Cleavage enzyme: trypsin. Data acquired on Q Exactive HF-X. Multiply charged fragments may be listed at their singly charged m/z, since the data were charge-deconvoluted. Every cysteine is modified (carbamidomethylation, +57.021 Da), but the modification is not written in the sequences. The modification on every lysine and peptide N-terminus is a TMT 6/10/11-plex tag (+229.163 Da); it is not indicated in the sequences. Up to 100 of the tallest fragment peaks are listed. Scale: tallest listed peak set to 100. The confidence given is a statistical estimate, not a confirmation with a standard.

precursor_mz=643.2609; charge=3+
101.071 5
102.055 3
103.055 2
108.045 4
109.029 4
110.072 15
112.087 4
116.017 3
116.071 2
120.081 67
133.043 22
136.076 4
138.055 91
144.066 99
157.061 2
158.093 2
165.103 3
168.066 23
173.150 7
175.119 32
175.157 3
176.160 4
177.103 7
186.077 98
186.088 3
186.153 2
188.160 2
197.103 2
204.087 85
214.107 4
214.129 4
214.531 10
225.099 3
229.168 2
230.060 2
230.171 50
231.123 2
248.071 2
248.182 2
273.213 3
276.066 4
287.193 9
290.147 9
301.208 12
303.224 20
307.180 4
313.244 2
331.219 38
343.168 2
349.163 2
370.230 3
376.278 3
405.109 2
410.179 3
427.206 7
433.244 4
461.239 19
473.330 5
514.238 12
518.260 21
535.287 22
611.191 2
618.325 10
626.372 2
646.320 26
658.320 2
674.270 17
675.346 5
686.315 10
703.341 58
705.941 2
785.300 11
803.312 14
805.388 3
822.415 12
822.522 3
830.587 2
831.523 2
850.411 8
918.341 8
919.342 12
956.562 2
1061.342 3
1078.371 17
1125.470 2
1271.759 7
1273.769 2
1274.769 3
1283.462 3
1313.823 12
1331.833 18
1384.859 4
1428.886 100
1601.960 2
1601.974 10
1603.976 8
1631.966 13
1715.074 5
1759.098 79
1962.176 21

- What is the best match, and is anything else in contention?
  ACGQGFCDECSHDR
ID confidence: almost certain, 99%

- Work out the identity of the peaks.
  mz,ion
101.071,imm Q
102.055,imm E
110.072,imm H
112.087,imm R-NH3
120.081,imm F
133.043,imm C(cam)
158.093,y1-NH3
175.119,y1
214.107,y3^2
230.171,intact tag
273.213,a1
290.147,y2
301.208,b1
405.109,int(CDE)
410.179,y3-NH3
427.206,y3
433.244,a2
461.239,b2
514.238,y4
518.260,b3
618.325,a4
646.320,b4
674.270,y5
675.346,a5
686.315,b5-NH3
703.341,b5
785.300,y6-H2O
803.312,y6
822.415,a6
850.411,b6
918.341,y7
1061.342,y8-NH3
1078.371,y8
1125.470,b8

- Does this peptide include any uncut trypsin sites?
  Missed sites: 0.

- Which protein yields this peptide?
  Zinc finger FYVE domain-containing protein 1 (ZFYVE1, Q9HBF4), residues 739 to 752.

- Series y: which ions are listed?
  y1, y2, y3, y4, y5, y6, y7 and y8.

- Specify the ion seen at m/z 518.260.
  At m/z 518.260 the ion is b3, which denotes the first 3 residues (ACG), charge 1+.